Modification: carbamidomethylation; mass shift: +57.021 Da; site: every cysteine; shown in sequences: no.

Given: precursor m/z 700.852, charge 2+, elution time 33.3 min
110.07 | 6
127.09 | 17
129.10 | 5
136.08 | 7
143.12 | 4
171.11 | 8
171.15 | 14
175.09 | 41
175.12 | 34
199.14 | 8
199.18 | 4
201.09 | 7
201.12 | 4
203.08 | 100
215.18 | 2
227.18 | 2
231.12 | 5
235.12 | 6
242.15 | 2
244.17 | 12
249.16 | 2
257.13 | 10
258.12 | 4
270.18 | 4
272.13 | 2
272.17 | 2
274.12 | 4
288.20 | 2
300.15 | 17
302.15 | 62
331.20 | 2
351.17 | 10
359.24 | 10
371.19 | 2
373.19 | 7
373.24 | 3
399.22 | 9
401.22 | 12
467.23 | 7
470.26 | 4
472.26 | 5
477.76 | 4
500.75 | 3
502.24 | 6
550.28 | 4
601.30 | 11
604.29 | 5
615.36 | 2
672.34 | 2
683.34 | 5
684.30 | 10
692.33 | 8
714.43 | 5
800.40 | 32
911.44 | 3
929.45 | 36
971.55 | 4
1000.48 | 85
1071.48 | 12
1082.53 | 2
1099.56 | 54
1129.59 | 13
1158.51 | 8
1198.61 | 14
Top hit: AMVVAEVPHYER
Estimated confidence: 0.99
Molecular formula: C62H97N17O18S
Monoisotopic mass: 1399.6918 Da
Backbone bonds with an ion: 8 of 11
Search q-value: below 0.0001
Taxon: Frankia alni
Observed mass: 1399.689 Da
Peak labels: {"immonium H": 110.07, "immonium Y": 136.08, "internal-VA-CO": 143.12, "internal-VA": 171.11, "internal-VV-CO": 171.15, "a2": 175.09, "y1": 175.12, "internal-VV": 199.14, "internal-AE": 201.09, "b2": 203.08, "internal-MV": 231.12, "internal-PH": 235.12, "internal-VVA": 270.18, "internal-VAE": 300.15, "b3": 302.15, "internal-VVAE": 399.22, "b4": 401.22, "y3": 467.23, "b5": 472.26, "y8^2+": 500.75, "y9^2+": 550.28, "b6": 601.30, "y4": 604.29, "y5-NH3": 684.30, "precursor-NH3^2+": 692.33, "y6": 800.40, "y7-H2O": 911.44, "y7": 929.45, "y8": 1000.48, "y9-NH3": 1082.53, "y9": 1099.56, "y10": 1198.61}

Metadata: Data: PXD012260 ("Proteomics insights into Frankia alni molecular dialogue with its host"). The sample was obtained from Frankia alni ACN14a. Sample conditions: strain: ACN14a. The protease used was trypsin. Note that the instrument was Q Exactive.